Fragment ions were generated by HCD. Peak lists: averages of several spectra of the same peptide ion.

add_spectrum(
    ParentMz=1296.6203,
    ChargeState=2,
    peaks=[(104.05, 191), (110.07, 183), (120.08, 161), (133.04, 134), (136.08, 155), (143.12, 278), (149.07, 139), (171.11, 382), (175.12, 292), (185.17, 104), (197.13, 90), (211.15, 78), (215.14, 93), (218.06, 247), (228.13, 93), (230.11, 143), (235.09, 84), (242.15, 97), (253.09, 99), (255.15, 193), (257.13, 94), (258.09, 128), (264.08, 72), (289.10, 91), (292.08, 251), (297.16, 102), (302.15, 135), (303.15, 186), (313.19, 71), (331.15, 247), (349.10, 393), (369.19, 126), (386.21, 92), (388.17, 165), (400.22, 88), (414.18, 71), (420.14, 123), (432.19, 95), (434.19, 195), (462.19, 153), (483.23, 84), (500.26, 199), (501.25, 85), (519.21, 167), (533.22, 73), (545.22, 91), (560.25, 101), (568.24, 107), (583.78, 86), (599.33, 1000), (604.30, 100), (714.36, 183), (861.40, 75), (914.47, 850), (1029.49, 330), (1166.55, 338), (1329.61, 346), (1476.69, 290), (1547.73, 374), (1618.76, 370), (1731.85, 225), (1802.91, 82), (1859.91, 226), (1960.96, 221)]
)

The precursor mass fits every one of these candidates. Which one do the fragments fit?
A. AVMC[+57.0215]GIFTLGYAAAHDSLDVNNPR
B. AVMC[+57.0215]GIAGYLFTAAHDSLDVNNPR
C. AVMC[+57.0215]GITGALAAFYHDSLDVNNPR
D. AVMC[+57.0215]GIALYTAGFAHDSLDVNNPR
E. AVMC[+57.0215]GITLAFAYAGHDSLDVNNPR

C fits best. Per candidate, the matched b and y ions number 13 for A, 13 for B, 20 for C, 13 for D and 14 for E.

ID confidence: almost certain, 99%
Fragment annotation: 599.33 -> y5, 914.47 -> y8, 349.10 -> int MC[+57.0215]G, 171.11 -> b2, 1547.73 -> y13, 1618.76 -> y14, 1329.61 -> y11, 1166.55 -> y10, 1029.49 -> y9, 175.12 -> y1, 1476.69 -> y12, 143.12 -> a2, 292.08 -> int MC[+57.0215], 331.15 -> int C[+57.0215]GI, 218.06 -> int C[+57.0215]G, 1859.91 -> y17, 1731.85 -> y15, 1960.96 -> y18, 500.26 -> y4, 434.19 -> a4, 255.15 -> y2-NH3, 104.05 -> imm(M), 110.07 -> imm(H), 714.36 -> y6, 519.21 -> b5, 120.08 -> imm(F), 136.08 -> imm(Y), 462.19 -> b4, 230.11 -> int TGA, 302.15 -> b3, 133.04 -> imm(C(cam)), 369.19 -> y3-NH3, 253.09 -> int HD, 242.15 -> int GAL, 432.19 -> int C[+57.0215]GIT, 215.14 -> int IT, 386.21 -> y3, 197.13 -> int IT-H2O, 483.23 -> y4-NH3, 861.40 -> b9, 264.08 -> int MC[+57.0215]-CO, 313.19 -> int GALA